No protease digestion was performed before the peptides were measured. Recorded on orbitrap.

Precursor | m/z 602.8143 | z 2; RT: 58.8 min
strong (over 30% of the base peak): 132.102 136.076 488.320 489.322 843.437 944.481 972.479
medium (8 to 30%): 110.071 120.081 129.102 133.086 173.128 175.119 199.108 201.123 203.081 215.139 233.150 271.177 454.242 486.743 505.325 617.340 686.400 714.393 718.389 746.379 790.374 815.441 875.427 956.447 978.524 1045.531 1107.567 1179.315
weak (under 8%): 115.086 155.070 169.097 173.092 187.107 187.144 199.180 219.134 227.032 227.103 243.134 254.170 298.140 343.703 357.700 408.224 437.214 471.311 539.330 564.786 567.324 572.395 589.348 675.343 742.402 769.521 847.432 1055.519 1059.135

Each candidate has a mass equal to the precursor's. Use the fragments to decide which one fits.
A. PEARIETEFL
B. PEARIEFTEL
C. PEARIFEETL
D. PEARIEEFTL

Pick C, PEARIFEETL. Matched fragment ions of the b and y series: 7 for A, 9 for B, 13 for C and 10 for D.

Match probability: 0.99
What each peak is:
m/z 120.081: imm. F
m/z 132.102: y_1
m/z 199.108: a_2
m/z 215.139: y_2-H2O
m/z 227.103: b_2
m/z 233.150: y_2
m/z 298.140: b_3
m/z 357.700: b_6 2+
m/z 437.214: b_4-NH3
m/z 454.242: b_4
m/z 486.743: b_8 2+
m/z 539.330: a_5
m/z 567.324: b_5
m/z 686.400: a_6
m/z 714.393: b_6
m/z 815.441: a_7
m/z 843.437: b_7
m/z 944.481: a_8
m/z 972.479: b_8
m/z 978.524: y_8
m/z 1055.519: b_9-H2O
m/z 1107.567: y_9